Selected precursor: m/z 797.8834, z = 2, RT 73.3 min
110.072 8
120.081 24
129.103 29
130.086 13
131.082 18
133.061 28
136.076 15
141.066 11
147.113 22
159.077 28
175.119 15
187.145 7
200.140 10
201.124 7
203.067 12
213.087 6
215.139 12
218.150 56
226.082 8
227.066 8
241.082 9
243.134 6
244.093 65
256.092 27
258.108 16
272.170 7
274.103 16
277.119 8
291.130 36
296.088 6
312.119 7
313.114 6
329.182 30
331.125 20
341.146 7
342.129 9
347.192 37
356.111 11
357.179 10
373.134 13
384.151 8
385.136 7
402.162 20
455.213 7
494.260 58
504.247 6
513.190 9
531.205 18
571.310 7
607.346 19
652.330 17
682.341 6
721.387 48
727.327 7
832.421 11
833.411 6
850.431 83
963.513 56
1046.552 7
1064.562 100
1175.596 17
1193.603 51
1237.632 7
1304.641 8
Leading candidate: ASDQETLENLFEAK (near certain, 99%)
Modified residues: none | Calculated mass: 1593.7522 Da | Matched intensity: 84% | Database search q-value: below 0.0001 | Protein: Inner membrane protein YqiK (MXAN_3571, Q1D6G2) | Location: 121-134 | Species: Myxococcus xanthus | Measured neutral mass: 1593.752 Da | Stretches of unproven order: A1-S2
Fragment annotation:
120.081  F immonium
129.103  y1-H2O
130.086  y1-NH3
131.082  a2
141.066  b2-H2O
147.113  y1
159.077  b2
187.145  int TL-CO
200.140  y2-H2O
201.124  y2-NH3
203.067  int SD
215.139  int TL
218.150  y2
243.134  int LE
244.093  int DQ
256.092  b3-H2O
258.108  int QE
274.103  b3
277.119  int FE
313.114  int SDQ-H2O
329.182  y3-H2O
331.125  int SDQ
347.192  y3
357.179  int LEN
373.134  int DQE
384.151  b4-H2O
385.136  b4-NH3
402.162  b4
494.260  y4
504.247  int ENLF
513.190  b5-H2O
531.205  b5
607.346  y5
652.330  y11-H2O^2
721.387  y6
727.327  b7-H2O
832.421  y7-H2O
833.411  y7-NH3
850.431  y7
963.513  y8
1046.552  y9-H2O
1064.562  y9
1175.596  y10-H2O
1193.603  y10
1304.641  y11-NH3

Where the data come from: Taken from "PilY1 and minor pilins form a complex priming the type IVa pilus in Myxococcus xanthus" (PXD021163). The biological material was derived from Myxococcus xanthus DK 1622. Recorded for this sample: strain: DK1622 derivative. The peptides come from proteins digested with trypsin. MS instrument: Q Exactive.